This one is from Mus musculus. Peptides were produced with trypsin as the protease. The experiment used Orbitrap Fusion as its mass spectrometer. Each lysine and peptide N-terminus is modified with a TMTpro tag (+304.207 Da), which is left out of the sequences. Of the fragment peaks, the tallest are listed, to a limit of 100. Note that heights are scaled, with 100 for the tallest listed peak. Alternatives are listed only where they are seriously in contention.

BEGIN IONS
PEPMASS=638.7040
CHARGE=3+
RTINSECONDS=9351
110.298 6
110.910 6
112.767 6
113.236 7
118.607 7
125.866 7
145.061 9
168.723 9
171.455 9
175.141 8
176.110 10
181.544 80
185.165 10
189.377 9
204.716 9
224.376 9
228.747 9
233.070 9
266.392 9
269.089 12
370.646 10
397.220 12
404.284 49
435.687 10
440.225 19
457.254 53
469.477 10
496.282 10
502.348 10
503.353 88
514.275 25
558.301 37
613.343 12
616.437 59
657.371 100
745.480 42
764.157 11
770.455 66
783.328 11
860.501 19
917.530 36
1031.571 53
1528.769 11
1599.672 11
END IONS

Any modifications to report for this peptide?
No modifications to list.

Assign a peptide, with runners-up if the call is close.
VVLEDGNLLVTPGAGR
How sure: secure

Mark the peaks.
404.284 [b1], 440.225 [y5-NH3], 457.254 [y5], 503.353 [b2], 558.301 [y6], 616.437 [b3], 657.371 [y7], 745.480 [b4], 770.455 [y8], 860.501 [b5], 917.530 [b6], 1031.571 [b7]

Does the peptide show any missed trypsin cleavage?
None.

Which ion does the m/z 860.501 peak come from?
For m/z 860.501, the assignment is b5: the first 5 residues (VVLED), charge 1+.

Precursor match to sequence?
Calc. m/z 638.7042, error -0.3 ppm.